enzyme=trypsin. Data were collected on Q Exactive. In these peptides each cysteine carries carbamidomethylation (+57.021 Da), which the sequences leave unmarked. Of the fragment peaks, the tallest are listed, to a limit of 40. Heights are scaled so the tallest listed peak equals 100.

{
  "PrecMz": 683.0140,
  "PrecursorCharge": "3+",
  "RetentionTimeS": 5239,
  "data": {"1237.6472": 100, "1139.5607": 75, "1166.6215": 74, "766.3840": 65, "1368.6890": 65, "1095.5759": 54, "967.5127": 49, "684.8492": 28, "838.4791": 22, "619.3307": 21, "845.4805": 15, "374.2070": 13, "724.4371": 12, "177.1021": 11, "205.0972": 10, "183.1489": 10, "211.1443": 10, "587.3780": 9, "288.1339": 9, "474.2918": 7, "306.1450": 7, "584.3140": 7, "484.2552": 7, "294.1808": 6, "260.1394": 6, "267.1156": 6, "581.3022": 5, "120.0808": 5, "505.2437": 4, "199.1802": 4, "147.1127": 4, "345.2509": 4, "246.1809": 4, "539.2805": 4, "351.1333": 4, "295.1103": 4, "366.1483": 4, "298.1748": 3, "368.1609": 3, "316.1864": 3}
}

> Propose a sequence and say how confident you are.
GFTPLYMAAQENHLEVVK
Est. probability: 0.99

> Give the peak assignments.
120.0808 F immonium
147.1127 y1
177.1021 a2
183.1489 internal PL-CO
205.0972 b2
211.1443 internal PL
246.1809 y2
267.1156 internal YM-CO
288.1339 b3-H2O
295.1103 internal YM
306.1450 b3
345.2509 y3
366.1483 internal YMA
374.2070 internal PLY
474.2918 y4
484.2552 y8^2
539.2805 y9-H2O^2
581.3022 y15^3
587.3780 y5
619.3307 y11^2
684.8492 y12^2
724.4371 y6
766.3840 y13^2
838.4791 y7
967.5127 y8
1095.5759 y9
1166.6215 y10
1237.6472 y11
1368.6890 y12